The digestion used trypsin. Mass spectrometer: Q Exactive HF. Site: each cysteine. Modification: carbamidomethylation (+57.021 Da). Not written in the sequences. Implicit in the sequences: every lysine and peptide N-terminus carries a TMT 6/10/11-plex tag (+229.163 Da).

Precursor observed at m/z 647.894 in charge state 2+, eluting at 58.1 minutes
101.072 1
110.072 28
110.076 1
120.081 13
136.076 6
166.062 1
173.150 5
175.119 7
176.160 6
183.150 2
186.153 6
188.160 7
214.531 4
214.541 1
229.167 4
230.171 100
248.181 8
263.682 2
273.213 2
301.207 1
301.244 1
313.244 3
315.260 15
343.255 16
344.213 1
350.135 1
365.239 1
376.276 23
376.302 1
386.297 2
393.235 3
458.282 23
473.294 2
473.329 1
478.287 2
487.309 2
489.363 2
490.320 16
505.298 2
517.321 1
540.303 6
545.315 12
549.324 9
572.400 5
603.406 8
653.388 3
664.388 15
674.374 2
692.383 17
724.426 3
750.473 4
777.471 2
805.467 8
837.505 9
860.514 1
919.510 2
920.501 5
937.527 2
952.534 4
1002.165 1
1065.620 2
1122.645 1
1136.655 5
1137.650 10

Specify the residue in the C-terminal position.
Lysine (K)

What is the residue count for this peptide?
7 residues.

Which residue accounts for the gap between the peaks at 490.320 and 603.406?
Gap of 113.086 observed, consistent with residue mass 113.084 for leucine or isoleucine (L/I).

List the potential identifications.
LDSFINK
Assignment confidence: confident, 99%
Not ruled out: none close

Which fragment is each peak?
120.08 imm. F; 230.17 tag ion; 315.26 a1; 343.26 b1; 350.14 int DSF; 376.28 y1; 458.28 b2; 473.29 y2-NH3; 490.32 y2; 517.32 a3; 545.32 b3; 603.41 y3; 664.39 a4; 674.37 b4-H2O; 692.38 b4; 750.47 y4; 777.47 a5; 805.47 b5; 837.51 y5; 919.51 b6; 952.53 y6